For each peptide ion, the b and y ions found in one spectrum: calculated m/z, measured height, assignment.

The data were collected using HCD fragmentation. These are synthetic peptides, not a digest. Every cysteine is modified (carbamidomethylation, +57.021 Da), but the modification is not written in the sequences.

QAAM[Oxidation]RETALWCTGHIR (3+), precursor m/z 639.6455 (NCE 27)
743.362[100] y6
929.441[62] y7
465.224[52] y7²⁺
988.488[52] b9
583.331[38] y5
859.417[38] y14²⁺
482.283[33] y4
438.206[24] b8²⁺
587.787[24] b10²⁺
875.404[24] b8
372.185[19] y6²⁺
894.935[19] y15²⁺
175.119[10] y1
288.203[10] y2
521.766[10] y8²⁺
607.809[10] y10²⁺
1042.525[10] y8
1174.567[10] b10
200.103[5] b2
494.748[5] b9²⁺

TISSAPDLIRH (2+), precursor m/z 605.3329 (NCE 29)
312.178[100] y2
995.527[100] y9
750.426[88] y6
1054.589[82] b10
156.077[70] y1
821.463[45] y7
215.139[44] b2
389.203[44] b4
498.267[26] y9²⁺
460.240[20] b5
908.495[19] y8
375.716[18] y6²⁺
302.171[16] b3
538.346[11] y4
898.488[10] b9
653.373[9] y5
411.235[7] y7²⁺
454.751[4] y8²⁺
554.809[4] y10²⁺
425.262[3] y3
557.293[2] b6

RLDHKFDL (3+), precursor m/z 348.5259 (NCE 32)
385.219[100] b3
522.278[39] b4
325.690[34] b5²⁺
399.224[17] b6²⁺
132.102[15] y1
270.192[12] b2
261.643[10] b4²⁺
456.738[7] b7²⁺
247.129[2] y2
330.179[1] y5²⁺

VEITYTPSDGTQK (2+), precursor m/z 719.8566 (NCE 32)
732.352[100] y7
229.118[94] b2
833.400[49] y8
1097.511[43] y10
996.463[37] y9
433.241[22] y4
1210.595[16] y11
342.202[10] b3
443.250[9] b4
548.267[7] y5
635.299[6] y6
366.680[5] y7²⁺
275.171[4] y2
376.219[3] y3
147.113[2] y1

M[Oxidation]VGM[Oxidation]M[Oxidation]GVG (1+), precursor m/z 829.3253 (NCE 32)
451.168[100] b4
304.133[97] b3
655.225[41] b6
583.221[38] y6
247.111[37] b2
379.165[34] y4
754.293[28] b7
598.203[22] b5
526.200[12] y5

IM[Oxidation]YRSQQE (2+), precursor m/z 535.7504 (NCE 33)
810.374[100] y6
957.409[36] y7
795.382[34] b6
261.127[18] b2
148.060[16] y1
647.311[11] y5
398.195[6] b6²⁺
276.119[5] y2
580.291[4] b4